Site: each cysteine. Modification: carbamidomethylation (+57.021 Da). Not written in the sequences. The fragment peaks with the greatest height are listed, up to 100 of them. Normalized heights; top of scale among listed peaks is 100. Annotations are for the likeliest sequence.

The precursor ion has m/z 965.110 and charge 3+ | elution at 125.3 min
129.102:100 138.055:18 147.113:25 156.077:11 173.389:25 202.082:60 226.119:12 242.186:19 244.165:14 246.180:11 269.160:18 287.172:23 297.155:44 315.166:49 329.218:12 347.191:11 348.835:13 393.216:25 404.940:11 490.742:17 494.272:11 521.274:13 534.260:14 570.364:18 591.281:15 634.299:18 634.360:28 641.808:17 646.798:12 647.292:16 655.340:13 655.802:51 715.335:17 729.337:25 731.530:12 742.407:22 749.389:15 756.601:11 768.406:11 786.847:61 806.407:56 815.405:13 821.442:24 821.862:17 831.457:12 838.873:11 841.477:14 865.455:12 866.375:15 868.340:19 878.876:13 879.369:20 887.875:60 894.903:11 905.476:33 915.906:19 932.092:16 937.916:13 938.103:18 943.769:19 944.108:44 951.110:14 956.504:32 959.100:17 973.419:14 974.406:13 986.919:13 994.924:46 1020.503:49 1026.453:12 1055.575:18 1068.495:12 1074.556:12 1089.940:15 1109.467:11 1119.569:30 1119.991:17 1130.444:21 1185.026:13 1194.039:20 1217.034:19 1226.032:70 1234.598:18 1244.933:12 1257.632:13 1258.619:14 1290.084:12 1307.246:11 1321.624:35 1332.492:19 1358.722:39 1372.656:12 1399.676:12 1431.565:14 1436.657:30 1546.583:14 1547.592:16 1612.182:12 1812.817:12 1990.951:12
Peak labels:
y1-H2O 129.102
y22(2+) 1226.032
b14(2+) 786.847
b16(2+) 887.875
b2 202.082
y7 806.407
b12(2+) 655.802
b3 315.166
y9 1020.503
b18(2+) 994.924
b3-H2O 297.155
y12 1321.624
y8 905.476
y9-CH4SO 956.504
y10 1119.569
y13 1436.657
y5 634.360
y3 393.216
b13(2+) 729.337
y1 147.113
a3 287.172
y7-CH4SO 742.407
y22-CH4SO(2+) 1194.039
b16-NH3(2+) 879.369
int(LK) 242.186
y22-H2O(2+) 1217.034
y10-CH4SO 1055.575
y5-CH4SO 570.364
y11 1234.598
precursor-H2O(3+) 959.100
b9(2+) 490.742
y20(2+) 1119.991
b12-NH3(2+) 647.292
y6 749.389
b11(2+) 591.281
b10(2+) 534.260
y8-CH4SO 841.477
y4 521.274
b16-H2O(2+) 878.876
b6 655.340
y12-CH4SO 1257.632
y23(2+) 1290.084
y3-CH4SO 329.218
y13-CH4SO 1372.656
b12-H2O(2+) 646.798
y2 246.180
Peptide: [Carbamyl]-GTLKPDSTHSNEFDSDVDVGDLQM[Oxidation]VK
Chance of being right: 85%
Backbone bonds with an ion: 21 of 25
Measured neutral mass: 2892.308 Da

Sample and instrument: Peptides were produced with trypsin as the protease. Run on Orbitrap Fusion, fragmented with HCD.